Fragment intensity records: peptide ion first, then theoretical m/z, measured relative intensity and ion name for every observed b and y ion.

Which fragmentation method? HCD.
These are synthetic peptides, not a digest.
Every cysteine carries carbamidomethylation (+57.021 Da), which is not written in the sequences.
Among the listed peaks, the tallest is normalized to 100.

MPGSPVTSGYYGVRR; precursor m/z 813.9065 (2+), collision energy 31
175.1190 73 <y1>
229.1005 12 <b2>
286.1220 14 <b3>
331.2201 5 <y2>
373.1540 38 <b4>
487.3099 5 <y4>
569.2752 10 <b6>
627.8331 63 <y11 2+>
650.3733 5 <y5>
670.3229 7 <b7>
671.3491 25 <y12 2+>
699.8599 71 <y13 2+>
726.8506 5 <b14 2+>
748.3862 100 <y14 2+>
813.4366 12 <y6>
870.4581 12 <y7>
957.4901 14 <y8>
1058.5377 14 <y9>
1254.6589 29 <y11>
1341.6909 7 <y12>
1398.7124 11 <y13>
1452.6940 21 <b14>

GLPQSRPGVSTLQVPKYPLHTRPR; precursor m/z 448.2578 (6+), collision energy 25
171.1128 30 <b2>
175.1190 5 <y1>
268.1656 3 <b3>
333.6934 11 <y5 2+>
347.1980 3 <y8 3+>
390.2354 5 <y6 2+>
422.2473 100 <y10 3+>
438.7617 24 <y7 2+>
455.2701 12 <y11 3+>
497.9563 20 <y12 3+>
520.2934 32 <y8 2+>
535.6509 10 <y13 3+>
569.3336 7 <y14 3+>
584.3409 14 <y9 2+>
598.3442 15 <y15 3+>
632.8673 89 <y10 2+>

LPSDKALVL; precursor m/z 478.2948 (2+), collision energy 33
132.1019 39 <y1>
211.1441 16 <b2>
231.1703 25 <y2>
298.1761 3 <b3>
306.6712 10 <b6 2+>
344.2544 1 <y3>
363.2133 5 <b7 2+>
412.7475 6 <b8 2+>
421.7527 100 <y8 2+>
541.2980 7 <b5>
543.3865 3 <y5>
612.3351 63 <b6>
658.4134 8 <y6>
725.4192 27 <b7>
745.4454 32 <y7>
824.4876 11 <b8>
842.4982 20 <y8>

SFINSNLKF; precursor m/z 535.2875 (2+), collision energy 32
166.0863 24 <y1>
235.1077 100 <b2>
261.1577 4 <y4 2+>
294.1812 45 <y2>
348.1918 8 <b3>
361.6952 1 <y6 2+>
407.2653 11 <y3>
418.2372 4 <y7 2+>
462.2347 3 <b4>
491.7715 1 <y8 2+>
521.3082 8 <y4>
549.2667 2 <b5>
608.3402 27 <y5>
663.3097 2 <b6>
722.3832 79 <y6>
776.3937 4 <b7>
835.4672 83 <y7>
982.5356 2 <y8>

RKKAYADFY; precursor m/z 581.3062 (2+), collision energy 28
182.0812 8 <y1>
285.2033 2 <b2>
324.2030 1 <b5 2+>
329.1496 18 <y2>
359.7216 6 <b6 2+>
413.2983 3 <b3>
417.2350 31 <b7 2+>
444.1765 1 <y3>
484.3354 4 <b4>
490.7693 100 <b8 2+>
515.2136 1 <y4>
647.3987 8 <b5>
678.2770 1 <y5>
718.4359 13 <b6>
749.3141 1 <y6>
833.4628 27 <b7>
877.4091 1 <y7>
980.5312 7 <b8>
1005.5040 1 <y8>

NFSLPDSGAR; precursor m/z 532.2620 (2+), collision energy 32
175.1190 4 <y1>
246.1561 1 <y2>
262.1186 33 <b2>
301.6483 11 <y6 2+>
303.1775 1 <y3>
349.1506 10 <b3>
358.1903 2 <y7 2+>
390.2096 35 <y4>
462.2347 1 <b4>
505.2365 4 <y5>
602.2892 100 <y6>
715.3734 21 <y7>
802.4053 76 <y8>
949.4738 1 <y9>

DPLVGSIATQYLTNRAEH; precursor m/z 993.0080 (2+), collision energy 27
156.0768 40 <y1>
213.0870 6 <b2>
285.1194 5 <y2>
326.1711 66 <b3>
356.1565 5 <y3>
425.2395 34 <b4>
482.2609 14 <b5>
512.2576 5 <y4>
569.2930 15 <b6>
626.3005 10 <y5>
682.3770 11 <b7>
727.3482 22 <y6>
752.3812 4 <y13 2+>
753.4141 14 <b8>
780.8919 27 <y14 2+>
830.4261 29 <y15 2+>
840.4323 12 <y7>
854.4618 5 <b9>
886.9681 13 <y16 2+>
915.4733 6 <b17 2+>
935.4945 100 <y17 2+>
982.5204 5 <b10>
1003.4955 17 <y8>
1131.5542 12 <y9>
1145.5837 3 <b11>
1232.6018 20 <y10>
1258.6677 4 <b12>
1303.6389 33 <y11>
1416.7230 3 <y12>
1503.7550 3 <y13>
1560.7765 8 <y14>

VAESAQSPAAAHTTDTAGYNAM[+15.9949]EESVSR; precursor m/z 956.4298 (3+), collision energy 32
171.1128 100 <b2>
175.1190 18 <y1>
262.1510 21 <y2>
300.1554 36 <b3>
387.1874 20 <b4>
448.2514 25 <y4>
458.2245 14 <b5>
577.2940 25 <y5>
586.2831 11 <b6>
706.3366 38 <y6>
853.3720 27 <y7>
924.4091 44 <y8>
1038.4520 16 <y9>
1097.9871 64 <y21 2+>
1141.5032 50 <y22 2+>
1205.5325 17 <y23 2+>
1258.5369 30 <y11>
1284.5670 26 <y25 2+>
1329.5740 16 <y12>
1349.0883 16 <y26 2+>
1384.6068 13 <y27 2+>
1430.6216 25 <y13>
1747.7439 14 <y16>

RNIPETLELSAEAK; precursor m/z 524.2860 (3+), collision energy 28
147.1128 14 <y1>
218.1499 18 <y2>
309.6765 2 <y6 2+>
347.1925 20 <y3>
356.1928 7 <b6 2+>
384.2354 49 <b3>
412.7349 4 <b7 2+>
418.2296 19 <y4>
430.7398 4 <y8 2+>
477.2562 12 <b8 2+>
505.2617 69 <y5>
594.3113 3 <y11 2+>
610.3307 58 <b5>
618.3457 85 <y6>
711.3784 85 <b6>
747.3883 100 <y7>
824.4625 27 <b7>
860.4724 23 <y8>
953.5051 36 <b8>
961.5201 10 <y9>

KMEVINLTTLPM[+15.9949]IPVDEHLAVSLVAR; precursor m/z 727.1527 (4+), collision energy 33
175.1190 36 <y1>
345.2245 6 <y3>
414.7360 5 <b7 2+>
458.3085 5 <y4>
483.2982 7 <y9 2+>
488.2537 8 <b4>
545.3406 15 <y5>
547.8195 6 <y10 2+>
588.3222 50 <y16 3+>
601.3378 14 <b5>
605.3329 8 <y11 2+>
644.4090 19 <y6>
693.3602 6 <b18 3+>
703.3936 100 <y13 2+>
715.3807 19 <b6>
715.4461 24 <y7>
759.9355 25 <y14 2+>
828.4648 26 <b7>
833.4532 12 <y15 2+>
881.9797 74 <y16 2+>
965.5891 11 <y9>
1030.5602 20 <b9>
1094.6317 10 <y10>
1143.6442 15 <b10>
1209.6586 7 <y11>
1405.7798 46 <y13>

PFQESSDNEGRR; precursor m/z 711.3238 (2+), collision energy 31
175.1190 49 <y1>
245.1284 27 <b2>
373.1870 32 <b3>
388.2415 27 <y3>
460.7127 23 <y8 2+>
502.2296 23 <b4>
525.2339 5 <y9 2+>
589.2617 30 <b5>
589.2632 30 <y10 2+>
631.3270 100 <y5>
662.7974 42 <y11 2+>
746.3540 9 <y6>
791.3206 58 <b7>
920.4180 15 <y8>
1034.4061 6 <b9>
1049.4607 8 <y9>
1177.5192 8 <y10>
1247.5287 24 <b11>

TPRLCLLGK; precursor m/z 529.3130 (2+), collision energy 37
147.1128 41 <y1>
199.1077 2 <b2>
204.1343 100 <y2>
314.6654 26 <b5 2+>
317.2183 20 <y3>
355.2088 6 <b3>
371.2074 5 <b6 2+>
427.7495 5 <b7 2+>
430.3024 3 <y4>
468.2929 5 <b4>
478.7891 11 <y8 2+>
590.3331 2 <y5>
628.3235 44 <b5>
703.4171 4 <y6>
741.4076 64 <b6>
854.4917 37 <b7>
859.5182 2 <y7>
911.5131 20 <b8>
956.5710 3 <y8>